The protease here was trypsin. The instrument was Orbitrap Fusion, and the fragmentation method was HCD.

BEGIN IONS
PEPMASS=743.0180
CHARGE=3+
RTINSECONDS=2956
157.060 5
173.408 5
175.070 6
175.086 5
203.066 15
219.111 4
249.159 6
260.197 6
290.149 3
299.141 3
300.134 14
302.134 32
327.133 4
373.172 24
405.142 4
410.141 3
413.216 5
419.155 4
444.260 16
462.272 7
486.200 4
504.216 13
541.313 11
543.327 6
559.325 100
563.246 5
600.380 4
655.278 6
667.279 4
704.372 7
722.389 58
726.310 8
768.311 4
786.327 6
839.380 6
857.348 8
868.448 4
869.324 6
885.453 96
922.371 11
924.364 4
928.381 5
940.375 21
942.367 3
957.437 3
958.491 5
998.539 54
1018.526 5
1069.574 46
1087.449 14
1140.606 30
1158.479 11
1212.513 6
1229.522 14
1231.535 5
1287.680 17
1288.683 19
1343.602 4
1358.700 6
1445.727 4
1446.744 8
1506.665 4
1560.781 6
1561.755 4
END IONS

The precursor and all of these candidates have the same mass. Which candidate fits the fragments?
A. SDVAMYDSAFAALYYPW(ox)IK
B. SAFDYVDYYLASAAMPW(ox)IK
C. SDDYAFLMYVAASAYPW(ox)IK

A
Number of matched b and y ions: 22 for A, 3 for B and 5 for C.

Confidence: highly likely
Peak assignments:
  559.33 y(4)
  885.45 y(6)
  722.39 y(5)
  998.54 y(7)
  1069.57 y(8)
  302.13 b(3)
  1140.61 y(9)
  373.17 b(4)
  940.38 b(9)
  1288.68 y(10)+i
  1287.68 y(10)
  444.26 y(3)-H2O
  203.07 b(2)
  1229.52 b(12)
  300.13 int PW(ox)
  1087.45 b(10)
  504.22 b(5)
  1158.48 b(11)
  922.37 b(9)-H2O
  541.31 y(4)-H2O
  462.27 y(3)
  260.20 y(2)
  175.07 a(2)
  869.32 b(8)
  1358.70 y(11)
  1560.78 y(13)
  413.22 int PW(ox)I
  667.28 b(6)
  327.13 int YY
  1445.73 y(12)
  219.11 int AF
  486.20 b(5)-H2O
  290.15 int AFA
  410.14 int MYD
  299.14 int YY-CO